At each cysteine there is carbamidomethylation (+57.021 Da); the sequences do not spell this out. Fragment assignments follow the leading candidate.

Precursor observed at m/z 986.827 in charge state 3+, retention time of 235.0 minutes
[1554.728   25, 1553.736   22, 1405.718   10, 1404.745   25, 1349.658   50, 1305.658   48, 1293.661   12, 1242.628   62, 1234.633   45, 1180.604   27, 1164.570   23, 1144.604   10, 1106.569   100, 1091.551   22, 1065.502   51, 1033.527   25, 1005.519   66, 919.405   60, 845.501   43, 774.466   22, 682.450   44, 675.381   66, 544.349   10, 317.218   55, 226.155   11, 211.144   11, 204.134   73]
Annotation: 204.134 y2 | 211.144 b2-NH3 | 317.218 y3 | 544.349 y5 | 675.381 y6 | 682.450 b6 | 774.466 y7 | 845.501 y8 | 1005.519 y9 | 1106.569 y10 | 1234.633 y12 | 1349.658 y13 | 1405.718 b13 | 1553.736 y15 | 1554.728 y15 iso1
Peptide matches:
* KVIIDIGYDSSDVGFDGATCAVMNIIGK (confidence 55%)
* KVIIDIGYNSSDVGFDGATCAVMNIIGK selected as M+1 (confidence 30%)
Neutral mass: 2957.459 Da

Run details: Taxon: Pseudomonas putida KT2440. Sample conditions: strain: PaW85 (KT2440 isogenic); material: whole cells; genotype: wild type; medium: M9 glucose + casamino acids; time: mid-log phase. The protein sample was treated with trypsin for digestion. Instrument = LTQ Orbitrap XL.